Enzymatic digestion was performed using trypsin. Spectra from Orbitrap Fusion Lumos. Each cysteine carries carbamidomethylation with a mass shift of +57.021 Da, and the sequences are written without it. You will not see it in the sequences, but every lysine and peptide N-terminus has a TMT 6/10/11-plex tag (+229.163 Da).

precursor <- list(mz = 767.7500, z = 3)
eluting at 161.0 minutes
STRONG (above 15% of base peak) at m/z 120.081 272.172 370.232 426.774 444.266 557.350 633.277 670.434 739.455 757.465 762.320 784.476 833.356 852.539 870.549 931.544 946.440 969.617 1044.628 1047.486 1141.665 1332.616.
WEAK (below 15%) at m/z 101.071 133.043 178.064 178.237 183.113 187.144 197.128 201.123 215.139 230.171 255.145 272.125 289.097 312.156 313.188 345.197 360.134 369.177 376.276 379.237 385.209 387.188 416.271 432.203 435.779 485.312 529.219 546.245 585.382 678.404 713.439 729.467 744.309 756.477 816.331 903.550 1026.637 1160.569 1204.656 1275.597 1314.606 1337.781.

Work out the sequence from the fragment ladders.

Neutral precursor mass: 2300.228 Da, from m/z 767.7500 at charge 3+.

Starting from water plus a proton (19.018), the y series reads from the C-terminus:
y2 272.172: +253.154 = a gap consistent with P + R
y3 432.203: +160.031 = C(+57.02)
y4 546.245: +114.042 = N
y5 633.277: +87.032 = S
y6 762.320: +129.043 = E
y7 833.356: +71.036 = A
y8 946.440: +113.084 = L/I
y9 1047.486: +101.046 = T
y10 1160.569: +113.083 = L/I
y11 1275.597: +115.028 = D
y12 1332.616: +57.019 = G
Spacing between the final y ion and MH+: 968.62 = a gap, left open

b ions: N-terminus first, starting mass one proton (1.007):
b1 345.197: +344.190 = D with the terminal +229.16
b2 444.266: +99.069 = V
b3 557.350: +113.084 = L/I
b4 670.434: +113.084 = L/I
b5 757.465: +87.031 = S
b6 870.549: +113.084 = L/I
b7 969.617: +99.068 = V
b8 1026.637: +57.020 = G
b9 1141.665: +115.028 = D

Reading, N- to C-terminus: DVLLSLVGDLTLAESNC[gap 253.154] (unresolved stretches are given as masses). Any L could be I.

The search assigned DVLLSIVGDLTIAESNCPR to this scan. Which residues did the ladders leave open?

Gap 253.154 -> PR (253.154)
Calculated mass 2300.225 Da; observed 2300.228 Da.

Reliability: 99%
Peak labels: 133.043: immonium C(cam); 183.113: int(LS-H2O); 187.144: int(LT-CO); 197.128: int(LT-H2O); 201.123: int(LS); 215.139: int(LT); 230.171: cleaved tag; 255.145: y2-NH3; 272.125: int(VGD); 272.172: y2; 345.197: b1; 385.209: int(IVGD); 387.188: int(GDLT); 416.271: a2; 432.203: y3; 444.266: b2; 529.219: y4-NH3; 546.245: y4; 557.350: b3; 633.277: y5; 670.434: b4; 729.467: a5; 739.455: b5-H2O; 744.309: y6-H2O; 757.465: b5; 762.320: y6; 816.331: y7-NH3; 833.356: y7; 852.539: b6-H2O; 870.549: b6; 946.440: y8; 969.617: b7; 1026.637: b8; 1047.486: y9; 1141.665: b9; 1160.569: y10; 1275.597: y11; 1314.606: y12-H2O; 1332.616: y12; 1337.781: b11-H2O